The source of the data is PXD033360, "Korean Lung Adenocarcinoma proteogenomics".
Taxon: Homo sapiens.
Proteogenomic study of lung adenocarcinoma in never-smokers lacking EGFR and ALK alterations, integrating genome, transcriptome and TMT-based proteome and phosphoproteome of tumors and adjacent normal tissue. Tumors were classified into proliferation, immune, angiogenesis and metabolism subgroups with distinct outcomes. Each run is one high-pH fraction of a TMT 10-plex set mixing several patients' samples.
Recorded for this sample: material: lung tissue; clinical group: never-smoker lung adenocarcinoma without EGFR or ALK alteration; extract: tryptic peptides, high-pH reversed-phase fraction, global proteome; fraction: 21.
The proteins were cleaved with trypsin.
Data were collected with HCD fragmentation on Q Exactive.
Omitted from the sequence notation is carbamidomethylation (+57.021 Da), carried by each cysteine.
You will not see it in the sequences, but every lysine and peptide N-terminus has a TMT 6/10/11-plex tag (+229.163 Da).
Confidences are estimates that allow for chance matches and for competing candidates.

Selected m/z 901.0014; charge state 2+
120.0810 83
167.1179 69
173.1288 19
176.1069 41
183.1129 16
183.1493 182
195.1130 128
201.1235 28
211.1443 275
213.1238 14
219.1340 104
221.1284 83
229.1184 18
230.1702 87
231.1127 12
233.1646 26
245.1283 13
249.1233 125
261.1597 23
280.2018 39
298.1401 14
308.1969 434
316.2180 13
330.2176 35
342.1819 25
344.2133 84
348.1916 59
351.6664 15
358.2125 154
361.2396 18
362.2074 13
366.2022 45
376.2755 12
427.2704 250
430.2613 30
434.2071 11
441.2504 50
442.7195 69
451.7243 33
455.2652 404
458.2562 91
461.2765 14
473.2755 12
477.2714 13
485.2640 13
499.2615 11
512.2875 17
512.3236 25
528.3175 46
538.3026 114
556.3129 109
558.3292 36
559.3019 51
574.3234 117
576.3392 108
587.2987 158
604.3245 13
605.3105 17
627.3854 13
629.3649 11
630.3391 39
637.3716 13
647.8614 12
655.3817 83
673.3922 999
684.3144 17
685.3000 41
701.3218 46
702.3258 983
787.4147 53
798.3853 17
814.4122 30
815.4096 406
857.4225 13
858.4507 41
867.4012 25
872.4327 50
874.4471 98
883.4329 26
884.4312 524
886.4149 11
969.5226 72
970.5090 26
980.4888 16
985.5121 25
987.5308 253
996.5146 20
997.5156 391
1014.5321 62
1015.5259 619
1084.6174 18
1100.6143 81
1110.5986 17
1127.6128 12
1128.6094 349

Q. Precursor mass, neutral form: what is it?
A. Result 1799.988 Da; calc: (m/z − 1.00728) × 2.

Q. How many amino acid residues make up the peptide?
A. Peptide length = 14 residues.

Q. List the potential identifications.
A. NNEDISIIPPLFTV
Probability correct: 0.99

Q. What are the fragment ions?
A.
y6	673.3922
b4	702.3258
b7	1015.5259
b6-H2O	884.4312
int IPP	308.1969
b5	815.4096
int PPLF	455.2652
b7-H2O	997.5156
b8	1128.6094
int IP	211.1443
a7	987.5308
int IP-CO	183.1493
b3	587.2987
int PLF	358.2125
int PP	195.1130
int FT	249.1233
int PPLFT	556.3129
y5	576.3392
y2	219.1340
b2	458.2562
cleaved tag	230.1702
b1	344.2133
int FT-CO	221.1284
imm. F	120.0810
y6-H2O	655.3817
a8	1100.6143
int PP-CO	167.1179
y3-H2O	348.1916
a5	787.4147
a3	559.3019
y3	366.2022
b4-NH3	685.3000
y5-H2O	558.3292
a2	430.2613
y2-H2O	201.1235
int LF-CO	233.1646
int LF	261.1597
int DI	229.1184
b4-H2O	684.3144
b5-NH3	798.3853
b8-H2O	1110.5986
y4-H2O	461.2765
a1	316.2180
int LFT	362.2074
int FT-H2O	231.1127

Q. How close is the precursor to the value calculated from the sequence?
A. The mass error is +0.6 ppm, as the calculated m/z is 901.0009.